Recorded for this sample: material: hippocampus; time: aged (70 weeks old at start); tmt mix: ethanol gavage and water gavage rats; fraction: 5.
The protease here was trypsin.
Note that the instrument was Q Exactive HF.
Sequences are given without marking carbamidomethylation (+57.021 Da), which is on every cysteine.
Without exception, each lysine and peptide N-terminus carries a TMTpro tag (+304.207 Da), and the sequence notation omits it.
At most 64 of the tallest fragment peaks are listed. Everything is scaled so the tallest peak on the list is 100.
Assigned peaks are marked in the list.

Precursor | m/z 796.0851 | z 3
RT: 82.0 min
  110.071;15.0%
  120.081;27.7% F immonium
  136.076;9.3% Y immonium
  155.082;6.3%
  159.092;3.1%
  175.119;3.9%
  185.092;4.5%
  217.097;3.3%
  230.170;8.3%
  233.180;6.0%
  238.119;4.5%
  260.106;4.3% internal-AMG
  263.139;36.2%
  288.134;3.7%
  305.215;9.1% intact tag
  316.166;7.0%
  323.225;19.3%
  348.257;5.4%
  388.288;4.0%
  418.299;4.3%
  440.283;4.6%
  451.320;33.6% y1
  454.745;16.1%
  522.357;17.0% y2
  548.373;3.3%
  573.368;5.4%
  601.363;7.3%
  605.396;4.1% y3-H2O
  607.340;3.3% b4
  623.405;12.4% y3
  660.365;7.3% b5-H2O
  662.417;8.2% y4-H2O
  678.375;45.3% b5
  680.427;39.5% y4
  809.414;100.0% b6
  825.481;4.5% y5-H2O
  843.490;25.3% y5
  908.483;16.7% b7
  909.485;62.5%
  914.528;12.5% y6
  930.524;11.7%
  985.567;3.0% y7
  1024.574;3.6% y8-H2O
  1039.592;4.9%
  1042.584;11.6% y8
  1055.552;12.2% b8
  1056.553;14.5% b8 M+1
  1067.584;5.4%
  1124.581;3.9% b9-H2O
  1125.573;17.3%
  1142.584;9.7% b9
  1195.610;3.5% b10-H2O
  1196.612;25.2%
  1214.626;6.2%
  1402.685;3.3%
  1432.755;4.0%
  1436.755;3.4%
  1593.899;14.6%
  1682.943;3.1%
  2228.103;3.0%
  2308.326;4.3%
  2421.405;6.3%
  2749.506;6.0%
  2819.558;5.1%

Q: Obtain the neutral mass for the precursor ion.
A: The value is 2385.233 Da, the product of (m/z − 1.00728) and 3.

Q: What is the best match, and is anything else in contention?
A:
1. GASSAMVFSAMGAAYGTAK, probability 99%

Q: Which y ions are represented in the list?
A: y1, y2, y3, y4, y5, y6, y7 and y8.